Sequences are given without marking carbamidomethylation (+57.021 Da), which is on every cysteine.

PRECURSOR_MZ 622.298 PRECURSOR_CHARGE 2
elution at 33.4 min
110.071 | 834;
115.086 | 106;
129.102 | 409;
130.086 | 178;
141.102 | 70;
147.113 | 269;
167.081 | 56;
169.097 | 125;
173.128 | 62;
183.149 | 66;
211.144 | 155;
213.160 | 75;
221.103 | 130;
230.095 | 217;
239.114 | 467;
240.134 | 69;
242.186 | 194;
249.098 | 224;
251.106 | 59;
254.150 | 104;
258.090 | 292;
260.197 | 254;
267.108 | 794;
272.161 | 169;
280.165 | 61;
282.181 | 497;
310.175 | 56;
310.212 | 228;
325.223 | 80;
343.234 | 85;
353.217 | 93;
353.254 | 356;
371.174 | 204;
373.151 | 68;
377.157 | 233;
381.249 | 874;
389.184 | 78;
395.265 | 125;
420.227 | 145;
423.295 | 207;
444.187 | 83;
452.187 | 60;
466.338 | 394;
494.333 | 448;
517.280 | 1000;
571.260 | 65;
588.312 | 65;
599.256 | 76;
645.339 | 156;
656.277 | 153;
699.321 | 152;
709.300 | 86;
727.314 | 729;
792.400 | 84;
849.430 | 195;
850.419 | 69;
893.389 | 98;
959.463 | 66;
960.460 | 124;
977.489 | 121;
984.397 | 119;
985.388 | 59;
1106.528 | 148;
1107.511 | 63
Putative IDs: {"HEQGFGAPCLK": "99%"}
PTMs: only the fixed ones
Formula: C54H82N16O16S
Calculated mass: 1242.5815 Da
Assignments: imm H (110.07); y1-H2O+ (129.10); y1-NH3+ (130.09); AP-CO internal (141.10); y1+ (147.11); AP internal (169.10); PC-CO internal (230.10); a2+ (239.11); y2-H2O+ (242.19); b2-H2O+ (249.10); PC internal (258.09); y2+ (260.20); b2+ (267.11); PCL internal (371.17); b3-H2O+ (377.16); y3+ (420.23); b4+ (452.19); y4+ (517.28); a5+ (571.26); y5+ (588.31); b5+ (599.26); y6+ (645.34); b6+ (656.28); a7+ (699.32); b7-H2O+ (709.30); b7+ (727.31); y7+ (792.40); y8+ (849.43); y9-NH3+ (960.46); y9+ (977.49); b9+ (984.40); y10+ (1106.53)

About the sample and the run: This sample is of Homo sapiens origin. Sample conditions: clinical group: histologically normal; time: adult; material: retina; extract: basic reversed-phase peptide fractionation; method: basic reversed-phase fractionation, LTQ Orbitrap Elite; fraction: 03. Fragmentation | HCD.